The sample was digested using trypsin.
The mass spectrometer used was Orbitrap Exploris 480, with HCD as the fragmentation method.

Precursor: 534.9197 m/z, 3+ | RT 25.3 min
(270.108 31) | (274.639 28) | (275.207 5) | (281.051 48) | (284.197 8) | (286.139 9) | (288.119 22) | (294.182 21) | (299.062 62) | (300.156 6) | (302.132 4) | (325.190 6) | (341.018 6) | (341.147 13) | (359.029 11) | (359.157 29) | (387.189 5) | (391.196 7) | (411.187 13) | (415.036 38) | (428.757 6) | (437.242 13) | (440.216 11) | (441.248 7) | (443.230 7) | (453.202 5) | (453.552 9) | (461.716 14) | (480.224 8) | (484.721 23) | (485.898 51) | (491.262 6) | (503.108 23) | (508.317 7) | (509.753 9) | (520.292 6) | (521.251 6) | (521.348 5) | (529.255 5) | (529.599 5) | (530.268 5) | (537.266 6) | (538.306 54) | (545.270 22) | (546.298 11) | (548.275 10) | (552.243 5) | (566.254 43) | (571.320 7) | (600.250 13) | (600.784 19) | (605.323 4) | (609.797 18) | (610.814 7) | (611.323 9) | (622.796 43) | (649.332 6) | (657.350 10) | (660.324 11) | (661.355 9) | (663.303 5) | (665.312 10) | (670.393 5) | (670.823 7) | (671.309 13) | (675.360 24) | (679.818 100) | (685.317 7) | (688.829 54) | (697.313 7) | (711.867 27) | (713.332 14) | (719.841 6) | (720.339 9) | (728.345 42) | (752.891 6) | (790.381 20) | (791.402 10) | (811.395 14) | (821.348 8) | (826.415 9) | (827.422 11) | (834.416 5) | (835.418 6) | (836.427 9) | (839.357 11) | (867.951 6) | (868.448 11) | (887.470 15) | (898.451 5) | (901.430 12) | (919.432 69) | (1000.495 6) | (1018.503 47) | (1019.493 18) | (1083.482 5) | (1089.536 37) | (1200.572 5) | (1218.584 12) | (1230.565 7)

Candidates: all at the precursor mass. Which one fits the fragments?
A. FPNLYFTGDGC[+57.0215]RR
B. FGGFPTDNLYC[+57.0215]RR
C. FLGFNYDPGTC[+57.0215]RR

A, sequence FPNLYFTGDGC[+57.0215]RR.

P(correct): 99%
Peak labels:
ion	m/z
y11++	679.818
y12+++	485.898
y10++	622.796
y9++	566.254
y12++	728.345
y4++	274.639
y8++	484.721
y11-NH3++	671.309
y7++	411.187
y4	548.275
internal NLY	391.196
internal PNL	325.190
y5	663.303